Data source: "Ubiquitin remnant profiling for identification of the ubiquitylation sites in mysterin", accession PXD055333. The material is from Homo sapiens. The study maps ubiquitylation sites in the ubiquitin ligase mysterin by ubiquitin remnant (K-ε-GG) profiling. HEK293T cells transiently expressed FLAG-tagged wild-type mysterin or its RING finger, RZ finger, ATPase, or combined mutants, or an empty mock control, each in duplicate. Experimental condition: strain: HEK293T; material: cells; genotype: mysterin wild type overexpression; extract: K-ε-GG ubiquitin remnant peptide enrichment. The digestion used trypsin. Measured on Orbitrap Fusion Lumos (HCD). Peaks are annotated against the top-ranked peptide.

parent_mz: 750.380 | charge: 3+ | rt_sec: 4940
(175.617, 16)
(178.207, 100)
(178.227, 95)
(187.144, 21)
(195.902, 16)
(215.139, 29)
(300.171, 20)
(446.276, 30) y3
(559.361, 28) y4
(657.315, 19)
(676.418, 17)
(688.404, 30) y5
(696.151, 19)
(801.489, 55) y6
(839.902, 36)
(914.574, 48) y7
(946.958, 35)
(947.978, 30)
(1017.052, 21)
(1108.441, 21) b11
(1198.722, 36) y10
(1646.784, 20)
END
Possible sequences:
- GTGFDGDQC(+57.02)LGVQLLELGK(+114.04)K [highly likely, 85%]
Modified residues: carbamidomethylation on C9 and a diglycine remnant of ubiquitin on K19
Theoretical neutral mass: 2248.1158 Da
Bonds covered: 7 of 19
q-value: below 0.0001
From protein: WD repeat and HMG-box DNA-binding protein 1 (WDHD1, O75717)
Residues: 590-609
Protein's organism: Homo sapiens
Measured neutral mass: 2248.118 Da